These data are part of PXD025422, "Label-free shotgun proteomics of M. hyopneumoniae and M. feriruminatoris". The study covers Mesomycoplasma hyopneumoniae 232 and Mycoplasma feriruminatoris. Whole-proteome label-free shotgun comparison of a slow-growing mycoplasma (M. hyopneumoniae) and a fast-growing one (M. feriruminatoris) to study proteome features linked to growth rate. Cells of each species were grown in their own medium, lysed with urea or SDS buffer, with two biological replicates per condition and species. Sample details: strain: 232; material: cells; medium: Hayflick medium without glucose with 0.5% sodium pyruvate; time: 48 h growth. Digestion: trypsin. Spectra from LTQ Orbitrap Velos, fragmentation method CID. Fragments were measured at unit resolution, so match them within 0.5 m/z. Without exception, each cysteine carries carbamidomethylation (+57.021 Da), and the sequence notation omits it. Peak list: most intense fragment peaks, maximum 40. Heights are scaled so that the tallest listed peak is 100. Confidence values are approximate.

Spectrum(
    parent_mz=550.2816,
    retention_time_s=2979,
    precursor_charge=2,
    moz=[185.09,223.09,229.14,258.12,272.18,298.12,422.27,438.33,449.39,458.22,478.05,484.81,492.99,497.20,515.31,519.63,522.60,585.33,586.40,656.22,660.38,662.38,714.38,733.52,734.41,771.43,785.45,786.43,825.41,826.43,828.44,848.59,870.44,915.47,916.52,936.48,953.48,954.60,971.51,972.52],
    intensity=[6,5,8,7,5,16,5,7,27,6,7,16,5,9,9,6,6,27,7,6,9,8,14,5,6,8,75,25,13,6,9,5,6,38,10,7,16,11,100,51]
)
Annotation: y3+ +YQK = 438.33 | y4+ +F = 585.33 | y5+ +E = 714.38 | y6+ +A = 785.45 | y7+ +W = 971.51 | b4+ = 515.31 | b5+ +F = 662.38 | b6+ +Y = 825.41 | b7+ +Q = 953.48 | b2-NH3+ = 298.12 | b4-H2O+ = 497.20 | b7-NH3+ = 936.48 | y4+ iso1 = 586.40 | y6+ iso1 = 786.43 | b6+ iso1 = 826.43 | b7+ iso1 = 954.60 | y7+ iso1 = 972.52
Best hit: KWAEFYQK
Est. probability: 0.99
Other possibilities: -
PTMs: none | Backbone bonds with an ion: 7 of 7 | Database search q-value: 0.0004 | Organism: Mesomycoplasma hyopneumoniae | Residues the ladder does not order: none